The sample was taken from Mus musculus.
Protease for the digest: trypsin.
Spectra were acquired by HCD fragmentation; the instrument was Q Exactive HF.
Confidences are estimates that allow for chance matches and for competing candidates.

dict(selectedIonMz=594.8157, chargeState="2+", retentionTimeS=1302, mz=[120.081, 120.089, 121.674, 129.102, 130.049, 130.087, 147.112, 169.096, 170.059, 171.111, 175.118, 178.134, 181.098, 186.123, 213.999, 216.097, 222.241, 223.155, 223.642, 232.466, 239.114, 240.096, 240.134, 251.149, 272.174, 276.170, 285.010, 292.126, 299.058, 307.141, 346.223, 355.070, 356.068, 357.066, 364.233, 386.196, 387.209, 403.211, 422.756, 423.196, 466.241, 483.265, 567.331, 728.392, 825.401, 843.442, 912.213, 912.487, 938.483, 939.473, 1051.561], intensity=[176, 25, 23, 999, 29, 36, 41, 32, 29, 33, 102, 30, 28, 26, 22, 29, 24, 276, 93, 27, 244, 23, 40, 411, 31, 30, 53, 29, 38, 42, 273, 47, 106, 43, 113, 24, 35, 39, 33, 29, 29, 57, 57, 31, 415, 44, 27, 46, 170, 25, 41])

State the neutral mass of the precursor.
1187.617 Da. Working: subtract the proton mass 1.00728 from the m/z, then multiply by 2.

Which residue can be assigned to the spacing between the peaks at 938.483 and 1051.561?
The difference is 113.078, which corresponds to leucine or isoleucine (L/I), residue mass 113.084.

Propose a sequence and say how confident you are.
{"HLIPTSHPMR": "99%"}

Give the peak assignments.
y1 at 175.118, a2 at 223.155, b2 at 251.149, b3-H2O at 346.223, b3 at 364.233, y3 at 403.211, internal PTSH at 423.196, y7 at 825.401, y8 at 938.483, y9 at 1051.561

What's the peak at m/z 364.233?
The ion at m/z 364.233 is b3, corresponding to the first 3 residues (HLI), charge 1+.

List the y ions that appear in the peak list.
y1, y3, y7, y8 and y9.

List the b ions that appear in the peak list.
b2 and b3.

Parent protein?
Cell division cycle 7-related protein kinase (Cdc7, Q9Z0H0), residues 85 to 94.